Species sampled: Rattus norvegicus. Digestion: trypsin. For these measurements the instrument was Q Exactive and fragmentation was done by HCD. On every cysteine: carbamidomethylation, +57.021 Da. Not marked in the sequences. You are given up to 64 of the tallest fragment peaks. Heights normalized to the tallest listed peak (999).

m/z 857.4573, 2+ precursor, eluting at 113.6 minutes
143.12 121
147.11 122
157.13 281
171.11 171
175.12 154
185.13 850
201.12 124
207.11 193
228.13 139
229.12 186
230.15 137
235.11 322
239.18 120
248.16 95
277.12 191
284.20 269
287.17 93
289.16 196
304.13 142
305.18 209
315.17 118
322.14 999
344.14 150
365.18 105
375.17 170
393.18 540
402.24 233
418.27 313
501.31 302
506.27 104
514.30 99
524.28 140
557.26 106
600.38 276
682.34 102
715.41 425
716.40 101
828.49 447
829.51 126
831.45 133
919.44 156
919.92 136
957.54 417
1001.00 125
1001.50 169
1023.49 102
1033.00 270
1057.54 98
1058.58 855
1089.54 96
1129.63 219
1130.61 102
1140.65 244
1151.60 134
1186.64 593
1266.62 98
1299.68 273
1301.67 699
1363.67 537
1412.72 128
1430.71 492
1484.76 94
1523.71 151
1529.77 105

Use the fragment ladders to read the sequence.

Precursor at m/z 857.4573 and 2+, hence neutral mass 1712.900 Da.

The y ions, taken from the C-terminus, build up from water plus a proton (19.018):
y1 175.12: +156.10 = R
y2 289.16: +114.04 = N
y3 402.24: +113.08 = L/I
y4 501.31: +99.07 = V
y5 600.38: +99.07 = V
y6 715.41: +115.03 = D
y7 828.49: +113.08 = L/I
y8 957.54: +129.05 = E
y9 1058.58: +101.04 = T
y10 1129.63: +71.05 = A
y11 1186.64: +57.01 = G
y12 1301.67: +115.03 = D
y13 1430.71: +129.04 = E
y14 1529.77: +99.06 = V
Interval from the last y ion to the full peptide (MH+): 184.14 = a gap that fits A + L/I (order open)

b ions, from the N-terminus, starting at a proton (1.007):
b2 185.13: +184.12 = a gap that fits A + L/I (order open)
b3 284.20: +99.07 = V

So far the sequence reads [184.12 Da]VEDGATELDVVLNR, with masses in place of the unread parts. L = Leu or Ile.

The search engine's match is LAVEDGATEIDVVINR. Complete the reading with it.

184.12 Da is LA, whose residues add up to 184.121.
Calculated mass 1712.894 Da; observed 1712.900 Da.

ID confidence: near certain
Peak labels:
175.12	y1
289.16	y2
402.24	y3
501.31	y4
600.38	y5
715.41	y6
828.49	y7
957.54	y8
1058.58	y9
1129.63	y10
1186.64	y11
1301.67	y12
1430.71	y13
1529.77	y14
185.13	b2
284.20	b3
157.13	a2
143.12	internal-AV-CO
171.11	internal-AV
201.12	internal-VE-CO
228.13	internal-IN
229.12	internal-VE
344.14	internal-VED
Probably mixed in: SAYALGGLGSGICPNKETLM(+15.99)DLGTK (3+), giving y1 147.11, y2 248.16, y3 305.18, b3 322.14, b4 393.18, y4 418.27, y10 1151.60